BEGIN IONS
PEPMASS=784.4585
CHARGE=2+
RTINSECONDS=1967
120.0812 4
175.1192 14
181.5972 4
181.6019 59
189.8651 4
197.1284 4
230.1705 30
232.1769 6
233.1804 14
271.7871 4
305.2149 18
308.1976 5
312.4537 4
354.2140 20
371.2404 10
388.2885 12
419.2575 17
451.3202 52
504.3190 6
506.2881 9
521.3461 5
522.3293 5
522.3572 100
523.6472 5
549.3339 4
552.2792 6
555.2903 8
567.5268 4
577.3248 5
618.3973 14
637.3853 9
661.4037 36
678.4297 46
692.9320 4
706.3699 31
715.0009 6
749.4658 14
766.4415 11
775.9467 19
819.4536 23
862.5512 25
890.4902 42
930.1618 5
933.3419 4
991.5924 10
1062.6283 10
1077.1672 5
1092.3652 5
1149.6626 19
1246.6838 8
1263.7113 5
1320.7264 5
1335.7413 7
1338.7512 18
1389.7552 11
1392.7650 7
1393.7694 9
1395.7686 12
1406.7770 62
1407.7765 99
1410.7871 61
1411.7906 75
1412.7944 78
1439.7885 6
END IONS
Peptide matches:
* (+304.21)-NSAEIAPPLPVR - 99%
Formula: C64[13C]7H119N17[15N]2O20; Theoretical neutral mass: 1566.9054 Da; Share of listed intensity explained: 31%; Protein: Dedicator of cytokinesis protein 5 (Dock5, B2RY04); Position in protein: 1831-1842; Species: Mus musculus; Order not fixed by the main ion series: P7-L9, P10-V11
Fragment matches:
y1: 175.1192
intact tag: 305.2149
int(PPL): 308.1976
y3-NH3: 354.2140
y3: 371.2404
b1: 419.2575
int(PPLPV): 504.3190
b2: 506.2881
a3: 549.3339
b3: 577.3248
y6-NH3: 661.4037
y6: 678.4297
b4: 706.3699
y7: 749.4658
precursor-NH3^2: 775.9467
b5: 819.4536
y8: 862.5512
b6: 890.4902
y9: 991.5924
y10: 1062.6283
y11: 1149.6626

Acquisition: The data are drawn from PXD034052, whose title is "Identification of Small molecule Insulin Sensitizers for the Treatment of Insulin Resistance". The sample analysed here came from Mus musculus. Sample details: multiplex: pooled TMTpro-16plex channels of mixed experimental conditions. Protein digestion was performed with trypsin. Fragmentation was carried out by HCD, with Orbitrap Eclipse as the instrument.